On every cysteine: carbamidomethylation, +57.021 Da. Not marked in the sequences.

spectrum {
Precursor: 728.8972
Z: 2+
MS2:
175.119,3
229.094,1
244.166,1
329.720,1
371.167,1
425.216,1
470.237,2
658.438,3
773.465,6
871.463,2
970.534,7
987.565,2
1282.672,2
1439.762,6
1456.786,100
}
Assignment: AANNVVDDTILRR (90%)
Formula: C60H105N21O21; Calculated monoisotopic mass: 1455.7794 Da; Mass error: +0.3 ppm; Backbone bonds with an ion: 5 of 12; From protein: Protein phosphatase 1 regulatory subunit 12B isoform X1 (LOC113508672, A0A7E5X556); Location: 383-395; Organism: Trichoplusia ni; Observed mass: 1455.780 Da; Order taken from the database: A1-N4, V6-D7, T9-R12
Fragment ions:
- 175.119: y1
- 658.438: y5
- 773.465: y6
- 987.565: y8
- 371.167: b4
- 470.237: b5
- 1282.672: b12
- 871.463: y7-17
- 970.534: y8-17
- 1456.786: parent

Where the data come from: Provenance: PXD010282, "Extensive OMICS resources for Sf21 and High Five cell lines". The study's record names Spodoptera frugiperda and Trichoplusia ni. Recorded for this sample: strain: High Five; material: cells; extract: tryptic peptides, high pH reversed-phase prefractionated; method: MaxQuant Andromeda peak list, HCD FTMS. Proteins were digested with trypsin. The software merged each recognised isotope cluster into one peak at charge 1.